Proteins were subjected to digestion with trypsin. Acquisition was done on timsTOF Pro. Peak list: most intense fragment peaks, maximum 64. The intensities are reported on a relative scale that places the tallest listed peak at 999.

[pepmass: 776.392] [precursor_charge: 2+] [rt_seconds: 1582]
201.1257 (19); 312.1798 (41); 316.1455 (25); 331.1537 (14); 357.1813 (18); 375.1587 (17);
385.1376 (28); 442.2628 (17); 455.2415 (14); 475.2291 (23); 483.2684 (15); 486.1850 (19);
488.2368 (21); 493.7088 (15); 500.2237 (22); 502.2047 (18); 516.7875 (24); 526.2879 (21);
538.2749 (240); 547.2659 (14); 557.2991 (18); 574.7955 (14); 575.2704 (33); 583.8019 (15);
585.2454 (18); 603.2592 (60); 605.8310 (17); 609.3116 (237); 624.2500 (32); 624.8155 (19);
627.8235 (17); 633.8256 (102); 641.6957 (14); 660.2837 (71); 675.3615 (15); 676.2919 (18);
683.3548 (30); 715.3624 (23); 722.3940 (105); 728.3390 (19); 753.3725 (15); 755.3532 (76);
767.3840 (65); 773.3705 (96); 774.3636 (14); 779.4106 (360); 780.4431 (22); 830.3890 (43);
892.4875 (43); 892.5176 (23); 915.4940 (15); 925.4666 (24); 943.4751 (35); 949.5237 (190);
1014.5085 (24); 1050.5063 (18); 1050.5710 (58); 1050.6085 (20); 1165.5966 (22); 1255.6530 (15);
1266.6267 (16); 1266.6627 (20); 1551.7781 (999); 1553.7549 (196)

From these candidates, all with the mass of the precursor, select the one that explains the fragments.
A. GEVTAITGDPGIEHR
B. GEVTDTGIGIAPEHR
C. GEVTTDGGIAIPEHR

B: GEVTDTGIGIAPEHR.

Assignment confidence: 0.99
Annotated peaks: 312.1798 = y2, 516.7875 = y10-H2O^2+, 538.2749 = y4, 574.7955 = y11-NH3^2+, 575.2704 = a6, 585.2454 = b6-H2O, 603.2592 = b6, 609.3116 = y5, 624.8155 = y12-H2O^2+, 633.8256 = y12^2+, 660.2837 = b7, 683.3548 = y13^2+, 722.3940 = y6, 755.3532 = b8-H2O, 767.3840 = prec-H2O^2+, 773.3705 = b8, 779.4106 = y7, 830.3890 = b9, 892.4875 = y8, 925.4666 = b10-H2O, 943.4751 = b10, 949.5237 = y9, 1014.5085 = b11, 1050.5710 = y10, 1165.5966 = y11, 1266.6267 = y12, 1551.7781 = prec